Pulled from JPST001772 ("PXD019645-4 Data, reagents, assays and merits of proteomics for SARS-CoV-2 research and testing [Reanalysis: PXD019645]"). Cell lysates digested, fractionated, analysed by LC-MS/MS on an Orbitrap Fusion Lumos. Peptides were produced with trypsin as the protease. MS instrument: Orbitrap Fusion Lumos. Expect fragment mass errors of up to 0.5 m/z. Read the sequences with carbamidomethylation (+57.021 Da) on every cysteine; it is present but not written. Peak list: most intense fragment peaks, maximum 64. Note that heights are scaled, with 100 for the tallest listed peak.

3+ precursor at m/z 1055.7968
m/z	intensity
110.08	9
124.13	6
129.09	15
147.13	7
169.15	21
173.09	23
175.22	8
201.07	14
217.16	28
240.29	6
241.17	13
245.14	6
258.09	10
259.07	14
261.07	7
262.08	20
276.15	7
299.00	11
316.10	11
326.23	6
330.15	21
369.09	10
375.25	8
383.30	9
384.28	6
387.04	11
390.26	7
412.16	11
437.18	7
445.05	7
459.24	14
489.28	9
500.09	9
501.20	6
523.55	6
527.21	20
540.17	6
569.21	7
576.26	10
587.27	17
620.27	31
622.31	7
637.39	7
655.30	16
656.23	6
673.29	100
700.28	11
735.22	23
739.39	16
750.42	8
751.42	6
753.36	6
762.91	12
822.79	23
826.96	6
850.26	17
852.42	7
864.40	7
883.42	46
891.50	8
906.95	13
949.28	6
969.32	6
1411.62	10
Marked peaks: 175.22 = y1, 620.27 = y5, 735.22 = y6, 850.26 = y7, 949.28 = y8, 822.79 = y14++, 906.95 = y16++, 883.42 = y24+++, 969.32 = y26+++, 261.07 = b2, 390.26 = b3, 576.26 = b5, 387.04 = y3-H2O, 489.28 = y4-NH3, 110.08 = immonium H
Sequence: IM[Oxidation]EEGMGQTISCPAHGCDILVDDNTVMR [90%]
Mods: oxidation on M2
Bonds covered: 11 of 27
Precursor neutral mass: 3164.369 Da
Residues whose order the peaks leave open: I1-M2, M6-C12, P13-A14, H15-L20, N24-M27